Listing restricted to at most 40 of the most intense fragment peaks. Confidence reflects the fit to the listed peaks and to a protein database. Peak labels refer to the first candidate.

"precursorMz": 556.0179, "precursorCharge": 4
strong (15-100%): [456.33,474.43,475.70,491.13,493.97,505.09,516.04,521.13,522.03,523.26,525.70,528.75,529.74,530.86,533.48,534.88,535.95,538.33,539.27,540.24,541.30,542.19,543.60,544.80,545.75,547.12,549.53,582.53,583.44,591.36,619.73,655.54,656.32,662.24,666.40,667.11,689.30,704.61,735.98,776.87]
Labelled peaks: 474.43 is y9++, 539.27 is y10++, 582.53 is y11++, 656.32 is y12++, 735.98 is y13++, 456.33 is b7++
Peptide candidates: {"VSH[+57.0215]LEQC[+57.0215]FSELSNMAAGRK": "very low, 15%", "[+57.0215]-VSHLEQC[+57.0215]FSELSNMAAGRK": "very low, 10%", "anything else": "medium, 75%"}
Too few site-determining ions to place the modification firmly.
Measured neutral mass: 2220.042 Da

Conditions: The digestion used trypsin. The peptide ions were fragmented by CID. The fragment scans are low resolution (about ±0.5 m/z).